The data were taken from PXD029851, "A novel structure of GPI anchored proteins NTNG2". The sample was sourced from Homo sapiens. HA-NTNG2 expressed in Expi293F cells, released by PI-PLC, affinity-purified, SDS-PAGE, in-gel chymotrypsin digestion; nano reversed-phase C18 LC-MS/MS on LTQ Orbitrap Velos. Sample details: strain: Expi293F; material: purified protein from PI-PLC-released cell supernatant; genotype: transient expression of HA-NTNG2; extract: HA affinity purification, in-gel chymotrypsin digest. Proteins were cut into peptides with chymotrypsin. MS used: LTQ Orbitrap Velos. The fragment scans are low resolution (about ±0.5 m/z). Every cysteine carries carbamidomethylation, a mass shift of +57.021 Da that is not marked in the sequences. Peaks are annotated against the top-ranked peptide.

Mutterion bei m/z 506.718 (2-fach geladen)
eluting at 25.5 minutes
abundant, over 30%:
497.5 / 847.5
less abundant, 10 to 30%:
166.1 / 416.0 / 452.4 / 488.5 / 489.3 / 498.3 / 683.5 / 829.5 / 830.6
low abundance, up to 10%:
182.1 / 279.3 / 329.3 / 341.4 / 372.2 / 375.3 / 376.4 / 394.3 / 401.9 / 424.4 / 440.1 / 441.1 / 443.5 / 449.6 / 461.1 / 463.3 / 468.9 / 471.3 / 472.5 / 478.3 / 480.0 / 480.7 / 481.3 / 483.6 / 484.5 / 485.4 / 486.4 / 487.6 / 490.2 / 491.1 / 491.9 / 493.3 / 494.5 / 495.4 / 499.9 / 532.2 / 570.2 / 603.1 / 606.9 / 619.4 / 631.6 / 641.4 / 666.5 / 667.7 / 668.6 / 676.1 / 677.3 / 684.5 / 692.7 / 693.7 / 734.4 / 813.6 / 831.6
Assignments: b7+ 847.5, precursor-H2O++ 497.5, y1+ 166.1, b7-H2O+ 829.5, b4+ 532.2, b6+ 734.4, y4+ 481.3, y4-H2O+ 463.3, y5+ 641.4, y2+ 279.3, b3+ 372.2, y3+ 394.3, b5+ 619.4
Sequence: EELCSDLF
Match confidence: confident, 99%
Mods: only the fixed ones; Matched intensity: 46%; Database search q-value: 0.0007; Measured neutral mass: 1011.421 Da; Residues the ladder does not order: E1-L3